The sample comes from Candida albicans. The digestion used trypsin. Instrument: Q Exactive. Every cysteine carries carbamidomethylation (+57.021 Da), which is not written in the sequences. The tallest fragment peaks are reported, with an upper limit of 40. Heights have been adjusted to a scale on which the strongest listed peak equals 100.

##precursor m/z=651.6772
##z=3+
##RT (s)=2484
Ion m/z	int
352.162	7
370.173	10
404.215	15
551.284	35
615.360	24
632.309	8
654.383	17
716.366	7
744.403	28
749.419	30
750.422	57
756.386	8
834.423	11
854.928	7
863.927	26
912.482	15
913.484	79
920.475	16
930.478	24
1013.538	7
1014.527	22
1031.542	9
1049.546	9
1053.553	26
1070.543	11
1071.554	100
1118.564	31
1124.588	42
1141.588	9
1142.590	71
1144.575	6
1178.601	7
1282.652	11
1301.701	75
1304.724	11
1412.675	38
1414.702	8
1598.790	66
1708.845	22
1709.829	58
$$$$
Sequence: ILQSVYAESKGEIETASK (confidence 90%)
Modifications: none; Monoisotopic mass: 1952.0102 Da; Bonds covered: 8 of 17; Protein: ER membrane protein complex subunit 2 (FOB64_006934, A0A8H6EZS1); Species: Candida albicans; Precursor neutral mass: 1952.010 Da; Residues the ladder does not order: Y6-A7, S9-K10, G11-K18
Marked peaks:
756.386: y14^2
834.423: y8
854.928: y16-H2O^2
863.927: y16^2
920.475: y17^2
1031.542: y10-H2O
1049.546: y10
1178.601: y11
1412.675: y13
1598.790: y15
1708.845: y16-H2O
1709.829: y16-NH3
Another precursor seems to contribute: SAAGTYVVFGEAK [z=2] - y4 404.215, y5 551.284, y7 749.419, y8 912.482, y9 1013.538, y11 1141.588